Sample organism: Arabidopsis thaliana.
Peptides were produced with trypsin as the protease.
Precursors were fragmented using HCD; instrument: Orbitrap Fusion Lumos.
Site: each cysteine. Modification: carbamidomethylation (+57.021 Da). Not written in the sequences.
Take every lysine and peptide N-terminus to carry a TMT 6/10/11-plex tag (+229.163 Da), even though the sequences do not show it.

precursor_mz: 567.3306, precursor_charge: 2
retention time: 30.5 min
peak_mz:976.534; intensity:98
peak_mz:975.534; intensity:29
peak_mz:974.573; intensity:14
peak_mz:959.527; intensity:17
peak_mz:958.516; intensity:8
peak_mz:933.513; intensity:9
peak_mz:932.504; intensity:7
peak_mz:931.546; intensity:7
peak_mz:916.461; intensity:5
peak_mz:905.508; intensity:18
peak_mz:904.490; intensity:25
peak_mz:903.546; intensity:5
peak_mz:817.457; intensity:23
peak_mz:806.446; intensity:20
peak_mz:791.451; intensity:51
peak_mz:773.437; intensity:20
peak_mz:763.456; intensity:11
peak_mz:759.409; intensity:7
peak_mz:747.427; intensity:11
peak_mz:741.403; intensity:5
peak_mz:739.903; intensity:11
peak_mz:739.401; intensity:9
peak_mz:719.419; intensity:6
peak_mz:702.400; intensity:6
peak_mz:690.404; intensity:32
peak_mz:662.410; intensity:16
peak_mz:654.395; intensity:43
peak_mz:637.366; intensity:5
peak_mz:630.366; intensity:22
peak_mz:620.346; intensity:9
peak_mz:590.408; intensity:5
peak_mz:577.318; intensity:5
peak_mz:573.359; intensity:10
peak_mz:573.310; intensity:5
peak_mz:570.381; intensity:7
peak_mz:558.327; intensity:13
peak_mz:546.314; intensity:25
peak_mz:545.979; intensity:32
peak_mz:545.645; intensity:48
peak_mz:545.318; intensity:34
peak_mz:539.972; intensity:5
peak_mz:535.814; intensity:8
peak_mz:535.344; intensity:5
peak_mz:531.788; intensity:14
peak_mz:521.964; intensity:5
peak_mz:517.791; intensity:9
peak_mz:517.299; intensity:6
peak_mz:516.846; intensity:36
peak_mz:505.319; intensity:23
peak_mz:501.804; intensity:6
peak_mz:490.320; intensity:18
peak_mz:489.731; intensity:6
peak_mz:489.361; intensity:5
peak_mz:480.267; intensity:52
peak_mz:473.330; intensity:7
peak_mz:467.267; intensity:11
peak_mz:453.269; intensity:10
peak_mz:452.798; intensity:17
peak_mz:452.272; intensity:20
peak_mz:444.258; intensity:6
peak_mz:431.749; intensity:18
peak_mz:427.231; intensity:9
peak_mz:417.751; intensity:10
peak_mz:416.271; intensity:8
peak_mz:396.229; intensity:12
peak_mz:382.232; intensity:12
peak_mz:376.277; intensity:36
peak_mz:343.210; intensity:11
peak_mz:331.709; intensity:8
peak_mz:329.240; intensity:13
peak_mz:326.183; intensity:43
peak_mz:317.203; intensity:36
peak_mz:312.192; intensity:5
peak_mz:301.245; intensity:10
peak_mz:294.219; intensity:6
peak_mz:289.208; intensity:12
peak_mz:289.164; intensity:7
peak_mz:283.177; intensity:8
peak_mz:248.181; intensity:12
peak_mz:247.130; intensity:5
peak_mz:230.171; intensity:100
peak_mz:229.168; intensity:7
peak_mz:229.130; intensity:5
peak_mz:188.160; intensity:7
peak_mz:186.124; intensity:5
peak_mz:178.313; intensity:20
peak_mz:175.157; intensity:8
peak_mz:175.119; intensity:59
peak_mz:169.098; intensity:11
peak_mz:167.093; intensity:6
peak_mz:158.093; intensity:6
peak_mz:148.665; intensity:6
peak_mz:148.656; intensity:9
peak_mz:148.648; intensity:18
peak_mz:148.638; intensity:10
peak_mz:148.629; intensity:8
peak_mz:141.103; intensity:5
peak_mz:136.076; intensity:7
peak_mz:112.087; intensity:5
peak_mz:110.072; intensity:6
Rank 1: SYPITPAR (firm, 99%)
Mods: only the fixed ones
Precursor mass error: +2.0 ppm
Matched intensity: 37%
Bonds covered: 6 of 7
Measured neutral mass: 1132.647 Da
Residues the ladder does not order: P6-A7
Annotation: {"112.09": "imm(R-NH3)", "136.08": "imm(Y)", "158.09": "y1-NH3", "175.12": "y1", "229.13": "y2-NH3", "230.17": "tag ion", "289.21": "a1", "312.19": "int. PIT", "317.20": "b1", "326.18": "y3-NH3", "343.21": "y3", "427.23": "y4-NH3", "444.26": "y4", "452.27": "a2", "480.27": "b2", "558.33": "prec-H2O²⁺", "577.32": "b3", "637.37": "y6-NH3", "654.40": "y6", "662.41": "a4", "690.40": "b4", "763.46": "a5", "773.44": "b5-H2O", "791.45": "b5", "817.46": "y7"}